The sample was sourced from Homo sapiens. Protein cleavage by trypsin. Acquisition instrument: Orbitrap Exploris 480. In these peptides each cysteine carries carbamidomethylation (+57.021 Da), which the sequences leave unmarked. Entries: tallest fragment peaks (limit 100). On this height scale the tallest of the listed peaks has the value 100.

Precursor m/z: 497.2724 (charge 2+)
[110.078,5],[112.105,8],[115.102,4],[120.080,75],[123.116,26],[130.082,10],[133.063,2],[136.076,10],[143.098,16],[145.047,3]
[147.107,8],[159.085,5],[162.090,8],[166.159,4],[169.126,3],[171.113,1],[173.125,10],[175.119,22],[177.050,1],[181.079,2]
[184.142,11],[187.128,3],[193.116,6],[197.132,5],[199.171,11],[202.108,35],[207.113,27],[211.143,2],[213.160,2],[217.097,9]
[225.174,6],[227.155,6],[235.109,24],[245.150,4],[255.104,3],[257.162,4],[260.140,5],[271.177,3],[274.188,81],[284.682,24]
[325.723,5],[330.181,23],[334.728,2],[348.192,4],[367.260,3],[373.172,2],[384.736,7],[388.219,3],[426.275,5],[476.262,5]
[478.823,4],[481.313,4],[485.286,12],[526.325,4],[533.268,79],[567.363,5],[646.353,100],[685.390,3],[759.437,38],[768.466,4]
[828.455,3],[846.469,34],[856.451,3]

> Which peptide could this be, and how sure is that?
FSILGSDVR (prob. 99%)

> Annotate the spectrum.
y6 646.353; y2 274.188; y5 533.268; imm(F) 120.080; y7 759.437; y8 846.469; a2 207.113; b2 235.109; b3-H2O 330.181; y1 175.119; b2-H2O 217.097; b3 348.192; y2-NH3 257.162; y8-H2O 828.455; int LGSD 373.172; int LG 171.113

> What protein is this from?
Apolipoprotein B-100 (APOB, P04114), residues 3283 to 3291.

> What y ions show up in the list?
y1, y2, y5, y6, y7 and y8.